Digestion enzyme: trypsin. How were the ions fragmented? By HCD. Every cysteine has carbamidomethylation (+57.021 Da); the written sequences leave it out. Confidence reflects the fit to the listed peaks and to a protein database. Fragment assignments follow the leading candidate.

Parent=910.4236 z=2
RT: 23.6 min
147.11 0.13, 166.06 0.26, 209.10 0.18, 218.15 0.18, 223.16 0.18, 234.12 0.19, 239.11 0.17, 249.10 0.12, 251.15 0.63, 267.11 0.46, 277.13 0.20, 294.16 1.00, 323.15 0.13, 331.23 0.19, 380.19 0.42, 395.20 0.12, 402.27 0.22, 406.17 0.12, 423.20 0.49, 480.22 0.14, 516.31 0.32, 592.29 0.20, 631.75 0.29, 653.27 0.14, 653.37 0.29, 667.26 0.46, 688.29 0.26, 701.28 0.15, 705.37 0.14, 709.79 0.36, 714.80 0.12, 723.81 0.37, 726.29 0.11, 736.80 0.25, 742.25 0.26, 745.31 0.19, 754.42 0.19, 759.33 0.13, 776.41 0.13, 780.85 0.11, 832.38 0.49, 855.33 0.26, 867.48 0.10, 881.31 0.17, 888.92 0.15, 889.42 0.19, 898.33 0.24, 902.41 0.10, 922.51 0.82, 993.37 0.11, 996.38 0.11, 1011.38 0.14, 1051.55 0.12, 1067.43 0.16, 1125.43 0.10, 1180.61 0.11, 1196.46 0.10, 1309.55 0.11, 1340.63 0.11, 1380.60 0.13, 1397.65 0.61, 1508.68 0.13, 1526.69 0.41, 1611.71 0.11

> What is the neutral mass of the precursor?
The m/z less the proton mass (1.00728), all multiplied by 2, is 1818.833 Da.

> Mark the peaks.
- 147.11: y1
- 218.15: y2
- 239.11: int TH
- 249.10: int HE-H2O
- 267.11: int HE
- 294.16: b2
- 323.15: int HNA
- 331.23: y3
- 395.20: a3
- 402.27: y4
- 423.20: b3
- 480.22: b4
- 516.31: y5
- 592.29: int PATHNA
- 653.37: y6
- 701.28: b12-NH3²⁺
- 709.79: b12²⁺
- 736.80: b13-NH3²⁺
- 745.31: b13²⁺
- 754.42: y7
- 832.38: y15²⁺
- 898.33: b7
- 922.51: y9
- 1051.55: y10
- 1340.63: y12
- 1397.65: y13
- 1508.68: y14-H2O
- 1526.69: y14

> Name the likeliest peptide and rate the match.
(carb)-IHEGCEEPATHNALAK
Est. probability: 99%

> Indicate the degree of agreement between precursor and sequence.
The theoretical m/z is 910.4232, which gives an error of +0.4 ppm.

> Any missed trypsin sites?
None present.

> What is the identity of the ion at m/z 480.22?
m/z 480.22 is assigned as b4, that is, the first 4 residues (IHEG), charge 1+.